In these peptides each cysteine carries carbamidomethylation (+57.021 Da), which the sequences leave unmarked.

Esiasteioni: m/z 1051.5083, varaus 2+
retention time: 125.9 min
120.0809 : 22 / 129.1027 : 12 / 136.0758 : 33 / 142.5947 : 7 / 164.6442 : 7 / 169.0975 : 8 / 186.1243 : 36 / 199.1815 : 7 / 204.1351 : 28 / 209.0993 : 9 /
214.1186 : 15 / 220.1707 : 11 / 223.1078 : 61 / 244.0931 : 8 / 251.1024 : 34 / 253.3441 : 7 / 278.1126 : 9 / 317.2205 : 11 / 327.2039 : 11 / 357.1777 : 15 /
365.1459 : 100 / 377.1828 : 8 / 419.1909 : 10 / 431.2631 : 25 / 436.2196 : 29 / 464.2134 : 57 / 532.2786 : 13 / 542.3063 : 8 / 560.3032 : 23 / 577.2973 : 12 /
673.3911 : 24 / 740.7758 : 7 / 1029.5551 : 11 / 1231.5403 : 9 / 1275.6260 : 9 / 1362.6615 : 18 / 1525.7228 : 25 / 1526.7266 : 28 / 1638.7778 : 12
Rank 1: SYNVIYSDMNEILENIGK, very high
PTMs: none
Molecular formula: C92H144N22O32S
Explained intensity: 83%
Backbone bonds with an ion: 12 of 17
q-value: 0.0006
Identified fragments:
ion	m/z
y1-H2O	129.1027
Y immonium	136.0758
y2-H2O	186.1243
y2	204.1351
int. NV	214.1186
a2	223.1078
int. NE	244.0931
b2	251.1024
int. YN	278.1126
y3	317.2205
int. NVI	327.2039
int. NEI	357.1777
b3	365.1459
int. YNV	377.1828
y4	431.2631
a4	436.2196
b4	464.2134
y5	560.3032
b5	577.2973
y6	673.3911
y9	1029.5551
y11	1275.6260
y12	1362.6615
y13	1525.7228
y13 isotope	1526.7266

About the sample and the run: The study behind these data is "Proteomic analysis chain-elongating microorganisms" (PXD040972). Sample details: organism: Clostridium kluyveri-dominated enrichment culture; material: cell pellet; medium: mineral medium. The proteins were cleaved with trypsin. Note that the data were acquired on Q Exactive with HCD fragmentation.